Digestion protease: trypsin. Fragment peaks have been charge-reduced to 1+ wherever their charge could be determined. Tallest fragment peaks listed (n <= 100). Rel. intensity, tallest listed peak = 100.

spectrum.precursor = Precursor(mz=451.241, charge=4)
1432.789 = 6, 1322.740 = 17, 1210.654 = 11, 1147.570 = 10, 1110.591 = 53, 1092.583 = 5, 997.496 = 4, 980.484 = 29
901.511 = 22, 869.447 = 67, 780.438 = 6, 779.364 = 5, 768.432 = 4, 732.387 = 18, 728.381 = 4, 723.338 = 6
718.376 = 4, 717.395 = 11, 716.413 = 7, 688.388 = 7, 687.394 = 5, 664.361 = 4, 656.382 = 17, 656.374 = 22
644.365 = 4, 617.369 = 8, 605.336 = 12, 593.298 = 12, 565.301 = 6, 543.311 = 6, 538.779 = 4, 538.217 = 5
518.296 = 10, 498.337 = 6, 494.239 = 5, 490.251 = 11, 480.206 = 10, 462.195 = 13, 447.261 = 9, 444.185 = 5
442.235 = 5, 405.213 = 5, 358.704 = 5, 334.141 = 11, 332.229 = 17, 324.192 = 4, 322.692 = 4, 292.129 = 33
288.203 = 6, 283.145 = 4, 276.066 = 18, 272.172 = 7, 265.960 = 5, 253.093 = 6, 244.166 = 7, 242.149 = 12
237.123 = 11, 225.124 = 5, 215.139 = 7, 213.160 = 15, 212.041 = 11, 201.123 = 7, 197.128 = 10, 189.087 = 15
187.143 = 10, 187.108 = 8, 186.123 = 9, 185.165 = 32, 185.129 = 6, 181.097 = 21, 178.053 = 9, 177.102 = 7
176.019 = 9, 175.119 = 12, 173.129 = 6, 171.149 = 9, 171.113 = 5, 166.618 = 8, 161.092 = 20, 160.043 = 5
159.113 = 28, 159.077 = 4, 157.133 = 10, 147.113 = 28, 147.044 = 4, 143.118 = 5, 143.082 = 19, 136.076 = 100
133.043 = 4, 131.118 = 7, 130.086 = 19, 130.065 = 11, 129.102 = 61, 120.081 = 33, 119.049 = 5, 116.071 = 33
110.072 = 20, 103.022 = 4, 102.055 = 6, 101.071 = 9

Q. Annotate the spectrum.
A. 101.07 = imm. Q, 110.07 = imm. H, 129.10 = y1-H2O, 130.09 = y1-NH3, 136.08 = imm. Y, 143.12 = VA-CO internal, 147.11 = y1, 161.09 = a2, 166.62 = y3++, 171.11 = VA internal, 185.17 = LV-CO internal, 186.12 = GK internal, 189.09 = b2, 213.16 = LV internal, 242.15 = QL internal, 253.09 = HD internal, 292.13 = YQ internal, 332.23 = y3, 334.14 = b3-H2O, 405.21 = YQL internal, 447.26 = y4, 462.20 = b4-H2O, 480.21 = b4, 490.25 = y9-H2O++, 494.24 = LQHD internal, 518.30 = y5, 565.30 = a5, 593.30 = b5, 605.34 = y11++, 717.40 = y13-NH3++, 732.39 = y7, 869.45 = y8, 980.48 = y9-NH3, 997.50 = y9, 1092.58 = y10-H2O, 1110.59 = y10, 1322.74 = y12, 1432.79 = y13-H2O

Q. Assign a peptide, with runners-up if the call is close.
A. STYQLVLQHDVADGKK (very high)

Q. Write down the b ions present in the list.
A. b2, b4 and b5.